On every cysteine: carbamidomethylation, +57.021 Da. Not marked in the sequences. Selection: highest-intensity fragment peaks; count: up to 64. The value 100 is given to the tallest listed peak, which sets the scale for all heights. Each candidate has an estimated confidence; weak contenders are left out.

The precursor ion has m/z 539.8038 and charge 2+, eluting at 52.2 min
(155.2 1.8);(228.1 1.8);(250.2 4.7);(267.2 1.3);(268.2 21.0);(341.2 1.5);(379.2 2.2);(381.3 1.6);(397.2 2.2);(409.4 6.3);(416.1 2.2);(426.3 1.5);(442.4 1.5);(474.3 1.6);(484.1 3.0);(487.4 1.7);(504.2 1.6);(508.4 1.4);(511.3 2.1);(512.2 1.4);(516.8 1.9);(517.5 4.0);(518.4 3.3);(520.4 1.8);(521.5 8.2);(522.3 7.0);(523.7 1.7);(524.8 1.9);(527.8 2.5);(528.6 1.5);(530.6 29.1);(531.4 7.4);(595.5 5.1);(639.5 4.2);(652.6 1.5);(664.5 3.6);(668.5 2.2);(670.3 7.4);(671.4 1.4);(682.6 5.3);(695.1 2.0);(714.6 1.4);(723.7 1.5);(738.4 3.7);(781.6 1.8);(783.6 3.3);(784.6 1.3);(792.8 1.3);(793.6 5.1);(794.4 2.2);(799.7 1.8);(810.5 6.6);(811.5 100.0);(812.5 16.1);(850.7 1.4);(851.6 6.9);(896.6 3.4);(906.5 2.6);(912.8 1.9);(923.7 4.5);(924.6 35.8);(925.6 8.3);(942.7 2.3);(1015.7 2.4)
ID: R(+10)IEWSEIK(+8)
Chance of being right: 0.99
Elemental formula: C36[13C]12H77N7[15N]6O14; Monoisotopic mass: 1077.5938 Da; Error: -0.7 ppm; Cleavages seen: 5 of 7; From protein: Ribonuclease J 2 (rnj2, Q99UJ7); Location: 522-529; Taxon: Staphylococcus aureus; Measured neutral mass: 1077.593 Da; Stretches of unproven order: R1-E3
Annotated peaks: b6+ at 811.5 | b7+ at 924.6 | precursor-H2O++ at 530.6 | y2+ at 268.2 | b6+ iso1 at 812.5 | b7+ iso1 at 925.6 | y5+ at 670.3 | b3+ at 409.4 | b5+ at 682.6 | b6-H2O+ at 793.6 | b4+ at 595.5 | y2-H2O+ at 250.2 | b5-H2O+ at 664.5 | a7+ at 896.6 | a6+ at 783.6 | b7-H2O+ at 906.5 | y3+ at 397.2 | y5+ iso1 at 671.4

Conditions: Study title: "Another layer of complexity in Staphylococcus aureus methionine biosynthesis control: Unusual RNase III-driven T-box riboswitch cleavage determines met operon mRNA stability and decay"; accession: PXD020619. Biological source: Staphylococcus aureus subsp. aureus str. Newman. Digest: trypsin. Method used for fragmentation: CID. MS2 resolution: low (0.5 m/z tolerance).